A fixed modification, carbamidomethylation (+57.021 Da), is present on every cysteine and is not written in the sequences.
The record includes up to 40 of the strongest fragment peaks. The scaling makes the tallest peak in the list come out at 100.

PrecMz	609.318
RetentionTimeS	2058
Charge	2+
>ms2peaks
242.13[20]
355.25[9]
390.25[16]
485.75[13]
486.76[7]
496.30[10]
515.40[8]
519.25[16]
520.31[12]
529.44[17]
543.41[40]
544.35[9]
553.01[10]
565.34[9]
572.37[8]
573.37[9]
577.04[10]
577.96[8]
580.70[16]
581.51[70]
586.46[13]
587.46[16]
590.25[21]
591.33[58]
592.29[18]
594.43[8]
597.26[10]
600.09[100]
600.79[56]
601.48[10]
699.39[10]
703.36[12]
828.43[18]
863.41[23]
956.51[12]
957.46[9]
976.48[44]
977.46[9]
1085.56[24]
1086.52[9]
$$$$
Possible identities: {"LQLCLAEKEN": "99%"}
Modifications: only the fixed ones; Calculated monoisotopic mass: 1216.6122 Da; Share of listed intensity explained: 49%; Residues the ladder does not order: none
Fragment matches:
b2 242.13
b3 355.25
y3 390.25
b4 515.40
y4 519.25
b9++ 543.41
y9++ 553.01
y5 590.25
parent-H2O++ 600.09
b6 699.39
y6 703.36
b7 828.43
y7 863.41
b8 956.51
y8 976.48
y8 iso1 977.46
b9 1085.56

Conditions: Experimental condition: run type: standard; material: synthetic tryptic peptide pool. Instrument used: Orbitrap Fusion ETD. Fragmentation used: CID. Fragment m/z values are accurate only to about 0.5. Origin: chemical peptide synthesis.